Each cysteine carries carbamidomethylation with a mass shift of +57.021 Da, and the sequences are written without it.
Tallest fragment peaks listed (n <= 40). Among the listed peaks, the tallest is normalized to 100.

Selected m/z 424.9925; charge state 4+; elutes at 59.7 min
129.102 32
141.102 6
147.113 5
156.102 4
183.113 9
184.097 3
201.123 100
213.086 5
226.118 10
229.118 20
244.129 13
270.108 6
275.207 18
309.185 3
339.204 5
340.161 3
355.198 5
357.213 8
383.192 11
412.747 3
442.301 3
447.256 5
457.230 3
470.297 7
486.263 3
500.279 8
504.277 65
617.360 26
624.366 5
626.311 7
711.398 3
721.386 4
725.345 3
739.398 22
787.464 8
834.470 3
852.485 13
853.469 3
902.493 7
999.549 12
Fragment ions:
147.11	y1+ +K
275.21	y2+ +K
447.26	y4+ +GD
504.28	y5+ +G
617.36	y6+ +I
309.19	y6++
787.46	y8+ +GL
902.49	y9+ +D
999.55	y10+ +P
500.28	y10++
229.12	b2+ +DL
457.23	b4+ +LD
129.10	y1-H2O+
486.26	y5-H2O+
244.13	y5-NH3++
357.21	y7-NH3++
201.12	a2+
213.09	int PD
270.11	int PDG
383.19	int IPDG
470.30	int LLDK
Peptide: DLLDKIPDGLIGGDKK
Posterior probability: 99%
Other candidates: none found
Modified residues: none; Calculated mass: 1695.9407 Da; Cleavages seen: 10 of 15; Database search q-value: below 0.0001; Protein: Uncharacterized protein (SMACR_02856, A0A8S8ZPR3); Protein's organism: Sordaria macrospora

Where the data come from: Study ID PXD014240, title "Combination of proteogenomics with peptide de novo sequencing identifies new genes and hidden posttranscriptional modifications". Sample organism: Sordaria macrospora. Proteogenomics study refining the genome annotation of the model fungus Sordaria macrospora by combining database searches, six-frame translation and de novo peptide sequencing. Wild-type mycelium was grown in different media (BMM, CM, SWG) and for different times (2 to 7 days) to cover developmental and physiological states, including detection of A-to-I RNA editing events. Cleavage enzyme: trypsin.